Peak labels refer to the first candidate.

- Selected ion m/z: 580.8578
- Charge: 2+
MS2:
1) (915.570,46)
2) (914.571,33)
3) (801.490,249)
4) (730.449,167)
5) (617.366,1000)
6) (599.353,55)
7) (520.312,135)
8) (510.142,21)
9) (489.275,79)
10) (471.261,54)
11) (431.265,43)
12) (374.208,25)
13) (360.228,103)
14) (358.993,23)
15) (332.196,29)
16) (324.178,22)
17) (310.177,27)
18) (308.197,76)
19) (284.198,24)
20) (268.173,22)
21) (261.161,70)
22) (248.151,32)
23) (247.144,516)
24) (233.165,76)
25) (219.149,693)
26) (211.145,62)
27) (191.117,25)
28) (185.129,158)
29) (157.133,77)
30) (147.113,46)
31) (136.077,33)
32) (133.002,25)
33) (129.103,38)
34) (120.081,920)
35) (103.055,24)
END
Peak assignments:
m/z 120.081: immonium F
m/z 129.103: y1-H2O
m/z 136.077: immonium Y
m/z 147.113: y1
m/z 157.133: int(IA-CO)
m/z 185.129: int(IA)
m/z 211.145: int(LP)
m/z 219.149: a2
m/z 233.165: int(FI-CO)
m/z 247.144: b2
m/z 261.161: int(FI)
m/z 308.197: int(LPP)
m/z 310.177: y2
m/z 332.196: int(FIA)
m/z 360.228: b3
m/z 374.208: int(PLY)
m/z 431.265: b4
m/z 471.261: int(PPLY)
m/z 520.312: y4
m/z 617.366: y5
m/z 730.449: y6
m/z 801.490: y7
m/z 914.571: y8
Hits:
#1 VFIALPPLYK [99%]
Mods: none | Molecular formula: C60H93N11O12 | Mass error: +0.5 ppm | Matched intensity: 92% | Bond coverage: 7 of 9 | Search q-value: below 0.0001 | Protein: DNA topoisomerase 4 subunit B (parE, Q59192) | Protein's organism: Bacillus subtilis | Observed mass: 1159.701 Da

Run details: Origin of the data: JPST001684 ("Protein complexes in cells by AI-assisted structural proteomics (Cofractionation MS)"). The sample comes from Bacillus subtilis subsp. subtilis str. 168. Sample conditions: strain: 168. The proteins were cleaved with trypsin. What were the spectra measured on? Q Exactive.